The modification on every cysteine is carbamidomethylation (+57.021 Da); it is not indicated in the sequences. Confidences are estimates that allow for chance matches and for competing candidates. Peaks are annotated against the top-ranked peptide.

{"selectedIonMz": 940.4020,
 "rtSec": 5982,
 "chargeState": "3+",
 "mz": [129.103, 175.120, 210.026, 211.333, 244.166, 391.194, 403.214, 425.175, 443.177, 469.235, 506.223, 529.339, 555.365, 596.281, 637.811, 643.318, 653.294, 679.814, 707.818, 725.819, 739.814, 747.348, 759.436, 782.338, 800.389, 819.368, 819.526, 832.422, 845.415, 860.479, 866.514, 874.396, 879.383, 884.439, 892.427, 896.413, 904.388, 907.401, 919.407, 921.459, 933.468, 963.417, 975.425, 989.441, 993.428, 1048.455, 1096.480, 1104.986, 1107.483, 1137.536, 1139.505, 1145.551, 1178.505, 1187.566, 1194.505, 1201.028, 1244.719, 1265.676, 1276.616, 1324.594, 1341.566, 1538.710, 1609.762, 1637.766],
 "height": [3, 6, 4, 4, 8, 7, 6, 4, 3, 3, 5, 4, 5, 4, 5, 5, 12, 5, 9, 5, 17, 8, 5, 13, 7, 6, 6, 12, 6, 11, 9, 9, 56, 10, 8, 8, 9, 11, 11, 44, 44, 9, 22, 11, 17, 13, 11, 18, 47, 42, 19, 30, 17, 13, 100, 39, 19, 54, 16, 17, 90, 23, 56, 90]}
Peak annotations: 1194.505 -> y10 | 1341.566 -> b11 | 879.383 -> y7 | 1107.483 -> y9 | 975.425 -> y8-H2O | 739.814 -> b12++ | 993.428 -> y8 | 782.338 -> y6 | 653.294 -> y5 | 391.194 -> y3 | 175.120 -> y1 | 506.223 -> y4
Match: M[+15.9949]PGYFIKDDEEHFSNNPEFDTDR (0.99)
Elemental formula: C123H171N31O44S
Calculated monoisotopic mass: 2818.1817 Da
Error: +0.9 ppm
Bond coverage: 11 of 22
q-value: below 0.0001
Neutral mass: 2818.184 Da

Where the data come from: The study covers Homo sapiens and Toxoplasma gondii RH. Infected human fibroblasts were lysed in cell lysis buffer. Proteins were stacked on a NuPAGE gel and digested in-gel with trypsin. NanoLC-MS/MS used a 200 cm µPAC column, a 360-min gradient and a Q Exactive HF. Sample conditions: strain: RH AP2XII-1 mAID / AP2XI-2 mAID; material: infected human foreskin fibroblast cells; genotype: AP2XII-1 and AP2XI-2 conditional double knockdown (auxin-inducible degron); treatment: indole-3-acetic acid (AP2 depletion); time: 48 h; medium: DMEM with 10% fetal bovine serum. The peptides result from digestion with trypsin. Spectra from Q Exactive HF.